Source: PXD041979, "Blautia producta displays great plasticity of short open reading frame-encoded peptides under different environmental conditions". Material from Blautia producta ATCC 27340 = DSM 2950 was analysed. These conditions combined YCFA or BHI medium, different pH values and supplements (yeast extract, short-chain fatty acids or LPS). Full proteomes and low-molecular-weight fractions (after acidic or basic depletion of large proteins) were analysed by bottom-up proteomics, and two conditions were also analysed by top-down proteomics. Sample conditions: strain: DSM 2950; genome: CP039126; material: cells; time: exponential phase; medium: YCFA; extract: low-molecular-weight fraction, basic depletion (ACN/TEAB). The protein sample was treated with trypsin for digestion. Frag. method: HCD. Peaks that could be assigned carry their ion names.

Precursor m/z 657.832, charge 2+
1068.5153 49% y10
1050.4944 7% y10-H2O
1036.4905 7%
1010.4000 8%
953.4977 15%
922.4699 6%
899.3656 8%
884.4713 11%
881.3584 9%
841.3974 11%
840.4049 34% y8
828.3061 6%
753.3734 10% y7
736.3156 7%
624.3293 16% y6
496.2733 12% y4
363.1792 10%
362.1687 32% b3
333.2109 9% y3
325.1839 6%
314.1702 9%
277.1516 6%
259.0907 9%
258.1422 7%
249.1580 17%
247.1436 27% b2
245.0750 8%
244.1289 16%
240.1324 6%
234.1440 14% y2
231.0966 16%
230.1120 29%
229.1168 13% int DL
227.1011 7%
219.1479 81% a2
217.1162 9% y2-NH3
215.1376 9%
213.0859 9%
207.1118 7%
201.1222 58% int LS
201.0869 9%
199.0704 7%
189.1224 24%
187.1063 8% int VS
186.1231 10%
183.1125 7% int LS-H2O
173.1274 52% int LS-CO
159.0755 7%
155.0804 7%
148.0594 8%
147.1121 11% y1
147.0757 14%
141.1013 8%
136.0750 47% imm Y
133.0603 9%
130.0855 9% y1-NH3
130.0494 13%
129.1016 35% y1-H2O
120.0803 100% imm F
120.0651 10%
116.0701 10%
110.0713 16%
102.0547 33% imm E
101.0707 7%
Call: FVDLSEGAYVSK [99%]
PTMs: none | Elemental formula: C60H91N13O20 | Monoisotopic mass: 1313.6503 Da | Matched intensity: 62% | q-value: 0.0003 | Protein's organism: Blautia producta | Measured neutral mass: 1313.649 Da